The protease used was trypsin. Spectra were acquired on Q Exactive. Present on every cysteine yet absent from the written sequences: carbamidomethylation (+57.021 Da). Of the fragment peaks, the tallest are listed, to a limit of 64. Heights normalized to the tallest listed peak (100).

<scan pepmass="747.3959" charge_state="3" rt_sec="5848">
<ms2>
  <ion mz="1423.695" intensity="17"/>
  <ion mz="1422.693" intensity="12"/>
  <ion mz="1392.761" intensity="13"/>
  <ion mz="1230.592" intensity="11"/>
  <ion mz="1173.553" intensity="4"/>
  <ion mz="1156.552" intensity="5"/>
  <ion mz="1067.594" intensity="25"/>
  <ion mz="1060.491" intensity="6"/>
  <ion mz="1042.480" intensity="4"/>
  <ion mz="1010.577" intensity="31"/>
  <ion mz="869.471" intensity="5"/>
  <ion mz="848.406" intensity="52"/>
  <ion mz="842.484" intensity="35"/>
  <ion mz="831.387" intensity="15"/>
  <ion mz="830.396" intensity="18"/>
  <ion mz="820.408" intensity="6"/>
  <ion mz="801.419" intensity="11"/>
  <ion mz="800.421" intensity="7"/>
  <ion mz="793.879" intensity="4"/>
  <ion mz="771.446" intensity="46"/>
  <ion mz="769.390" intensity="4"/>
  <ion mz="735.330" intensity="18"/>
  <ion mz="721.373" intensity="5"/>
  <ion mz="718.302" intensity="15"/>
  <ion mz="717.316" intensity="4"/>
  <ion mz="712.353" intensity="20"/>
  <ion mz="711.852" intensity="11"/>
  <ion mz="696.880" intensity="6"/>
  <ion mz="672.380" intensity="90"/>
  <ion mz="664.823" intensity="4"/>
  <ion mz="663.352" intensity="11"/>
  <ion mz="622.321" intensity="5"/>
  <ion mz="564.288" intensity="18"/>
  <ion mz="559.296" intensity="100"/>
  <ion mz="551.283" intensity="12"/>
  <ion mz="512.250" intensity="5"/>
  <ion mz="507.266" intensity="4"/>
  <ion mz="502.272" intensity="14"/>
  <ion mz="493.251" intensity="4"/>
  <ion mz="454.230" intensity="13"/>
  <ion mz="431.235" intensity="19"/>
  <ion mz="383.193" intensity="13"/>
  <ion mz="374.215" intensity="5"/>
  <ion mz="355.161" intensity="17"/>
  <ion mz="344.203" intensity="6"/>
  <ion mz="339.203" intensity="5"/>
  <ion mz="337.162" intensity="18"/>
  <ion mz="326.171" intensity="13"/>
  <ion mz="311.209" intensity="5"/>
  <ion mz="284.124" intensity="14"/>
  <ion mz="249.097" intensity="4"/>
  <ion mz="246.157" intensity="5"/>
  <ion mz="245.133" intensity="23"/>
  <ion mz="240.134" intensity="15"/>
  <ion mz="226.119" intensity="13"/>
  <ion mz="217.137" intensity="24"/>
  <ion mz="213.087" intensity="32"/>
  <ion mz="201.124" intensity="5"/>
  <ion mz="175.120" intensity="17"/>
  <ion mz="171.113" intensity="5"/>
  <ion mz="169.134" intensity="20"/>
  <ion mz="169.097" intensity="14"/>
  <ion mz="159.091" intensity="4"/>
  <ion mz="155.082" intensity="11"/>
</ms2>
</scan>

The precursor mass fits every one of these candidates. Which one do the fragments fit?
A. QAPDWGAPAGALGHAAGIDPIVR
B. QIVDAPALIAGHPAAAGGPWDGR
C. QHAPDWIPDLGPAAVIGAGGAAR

Result: C, QHAPDWIPDLGPAAVIGAGGAAR. Tally of matched b and y ions: 1 for A, 1 for B and 18 for C.

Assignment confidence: 90%
Assignments: y1+ 175.120, y2+ 246.157, y4+ 374.215, y5+ 431.235, y6+ 502.272, y7+ 559.296, y8+ 672.380, y9+ 771.446, y10+ 842.484, y12+ 1010.577, y13+ 1067.594, y16+ 1392.761, y16++ 696.880, b3+ 337.162, b6+ 735.330, b7+ 848.406, b9+ 1060.491, b11+ 1230.592, b2-NH3+ 249.097, b6-H2O+ 717.316, b6-NH3+ 718.302, b7-H2O+ 830.396, b7-NH3+ 831.387, b9-H2O+ 1042.480, b10-NH3+ 1156.552, a7+ 820.408, int(GP) 155.082, int(AP) 169.097, int(LG) 171.113, int(PD) 213.087, int(GPA) 226.119, int(PAA) 240.134, int(APD) 284.124, int(IPD) 326.171, int(LGPA) 339.203, int(PDLG) 383.193, int(PDWI) 512.250, int(PDLGPA) 551.283, immonium W 159.091